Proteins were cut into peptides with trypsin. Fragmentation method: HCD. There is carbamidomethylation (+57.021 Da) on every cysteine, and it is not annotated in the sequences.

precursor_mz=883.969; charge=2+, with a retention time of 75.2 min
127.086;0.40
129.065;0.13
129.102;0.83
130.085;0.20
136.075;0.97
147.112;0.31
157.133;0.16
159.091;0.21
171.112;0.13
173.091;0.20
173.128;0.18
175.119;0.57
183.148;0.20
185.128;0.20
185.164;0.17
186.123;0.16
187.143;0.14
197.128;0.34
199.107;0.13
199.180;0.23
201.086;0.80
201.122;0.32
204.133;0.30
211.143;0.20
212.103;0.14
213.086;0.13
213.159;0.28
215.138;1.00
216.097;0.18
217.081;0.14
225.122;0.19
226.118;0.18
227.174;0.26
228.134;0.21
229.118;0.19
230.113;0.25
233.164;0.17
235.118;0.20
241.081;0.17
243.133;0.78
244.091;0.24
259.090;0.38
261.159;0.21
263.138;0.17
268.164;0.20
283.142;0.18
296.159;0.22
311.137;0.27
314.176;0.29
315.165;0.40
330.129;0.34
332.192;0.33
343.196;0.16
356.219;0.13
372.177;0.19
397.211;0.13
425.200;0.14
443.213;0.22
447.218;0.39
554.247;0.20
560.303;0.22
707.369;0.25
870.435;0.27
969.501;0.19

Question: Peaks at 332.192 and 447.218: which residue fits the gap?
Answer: The two peaks differ by 115.026; this matches aspartate (D), residue mass 115.027.

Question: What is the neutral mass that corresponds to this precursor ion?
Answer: Mass (neutral) 1765.923 Da, computed as (m/z − 1.00728) × 2.

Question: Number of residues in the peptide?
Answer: The peptide has 15 residues.

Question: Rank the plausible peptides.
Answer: ELAEELLVYFIDQGK (very strong, 99%)

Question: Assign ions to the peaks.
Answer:
215.138: a2
136.075: Y immonium
129.102: y1-H2O
243.133: b2
315.165: y3-NH3
447.218: y4
330.129: int AEE
332.192: y3
147.112: y1
204.133: y2
870.435: y7
707.369: y6
560.303: y5
296.159: b3-H2O
443.213: b4
130.085: y1-NH3
554.247: b5-H2O
225.122: b2-H2O
969.501: y8
372.177: int EEL
186.123: y2-H2O
425.200: b4-H2O
356.219: int ELL

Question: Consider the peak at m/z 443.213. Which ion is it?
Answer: m/z 443.213 is assigned as b4, that is, the first 4 residues (ELAE), charge 1+.

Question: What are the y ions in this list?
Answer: y1, y2, y3, y4, y5, y6, y7 and y8.

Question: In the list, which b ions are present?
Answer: b2 and b4.